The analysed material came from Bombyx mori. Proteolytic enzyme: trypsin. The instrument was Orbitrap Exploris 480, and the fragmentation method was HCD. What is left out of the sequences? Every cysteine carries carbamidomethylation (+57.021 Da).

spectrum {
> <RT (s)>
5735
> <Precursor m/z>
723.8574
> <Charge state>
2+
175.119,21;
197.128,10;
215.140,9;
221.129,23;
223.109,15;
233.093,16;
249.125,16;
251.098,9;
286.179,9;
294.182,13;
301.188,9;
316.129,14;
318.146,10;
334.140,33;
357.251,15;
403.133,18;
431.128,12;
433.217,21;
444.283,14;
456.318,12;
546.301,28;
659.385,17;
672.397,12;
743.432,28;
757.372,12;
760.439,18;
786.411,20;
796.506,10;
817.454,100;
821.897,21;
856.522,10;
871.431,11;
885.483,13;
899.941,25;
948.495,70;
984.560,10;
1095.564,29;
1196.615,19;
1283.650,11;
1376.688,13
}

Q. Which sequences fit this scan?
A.
1. YSTFMGTILSGNR, probability 0.99

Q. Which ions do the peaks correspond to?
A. 175.119: y1 | 433.217: y4 | 546.301: y5 | 659.385: y6 | 760.439: y7 | 817.454: y8 | 948.495: y9 | 1095.564: y10 | 1196.615: y11 | 1283.650: y12 | 233.093: b2-H2O | 334.140: b3-H2O | 223.109: a2 | 197.128: int. TI-H2O | 215.140: int. TI | 221.129: int. TF-CO | 249.125: int. TF
Probable co-eluting peptide: RTQLTGEVVYNDHEVGLQIALDSPIK (4+), giving 357.251: y3 | 444.283: y4 | 672.397: y6 | 743.432: y7 | 786.411: b7 | 856.522: y8 | 885.483: b8 | 1376.688: b12